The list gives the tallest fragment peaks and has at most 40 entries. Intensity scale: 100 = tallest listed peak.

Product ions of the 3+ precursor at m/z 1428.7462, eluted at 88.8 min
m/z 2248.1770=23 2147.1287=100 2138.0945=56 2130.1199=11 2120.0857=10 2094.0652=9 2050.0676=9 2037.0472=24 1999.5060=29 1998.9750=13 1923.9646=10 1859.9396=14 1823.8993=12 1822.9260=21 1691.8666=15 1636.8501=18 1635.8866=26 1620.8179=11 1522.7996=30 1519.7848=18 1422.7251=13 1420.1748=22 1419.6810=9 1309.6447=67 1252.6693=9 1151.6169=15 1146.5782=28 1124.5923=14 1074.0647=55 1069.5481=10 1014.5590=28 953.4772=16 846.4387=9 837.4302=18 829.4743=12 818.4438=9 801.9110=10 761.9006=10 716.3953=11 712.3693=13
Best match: RPVLETTYGEYPLTAMTLTPGGNSVIVGNTHGQLAEIDLR 0.90
PTMs: none
Calculated mass: 4283.1896 Da
Error: +6.3 ppm
Explained intensity: 85%
Species: Homo sapiens
Observed mass: 4283.217 Da
Order taken from the database: R1-E10, P12-L13, G21-V25, G28-N29, G32-Q33, A35-R40
Assigned peaks:
| m/z | ion |
|---|---|
| 716.40 | y6 |
| 829.47 | y7 |
| 1014.56 | y9 |
| 1151.62 | y10 |
| 1252.67 | y11 |
| 712.37 | y13++ |
| 1522.80 | y14 |
| 761.90 | y14++ |
| 1635.89 | y15 |
| 818.44 | y15++ |
| 2050.07 | y20 |
| 2147.13 | y21 |
| 1074.06 | y21++ |
| 2248.18 | y22 |
| 1124.59 | y22++ |
| 1146.58 | b10 |
| 1309.64 | b11 |
| 1519.78 | b13 |
| 1620.82 | b14 |
| 1691.87 | b15 |
| 846.44 | b15++ |
| 1822.93 | b16 |
| 1923.96 | b17 |
| 2037.05 | b18 |
| 2138.09 | b19 |
| 1069.55 | b19++ |
| 2130.12 | y21-NH3 |
| 801.91 | b14-H2O++ |
| 837.43 | b15-H2O++ |
| 953.48 | b17-H2O++ |
| 2120.09 | b19-H2O |
| 1422.73 | parent-H2O+++ |

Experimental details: Taxonomy: Homo sapiens. Proteolysis: trypsin. Spectra were acquired by HCD fragmentation; the instrument was Q Exactive HF.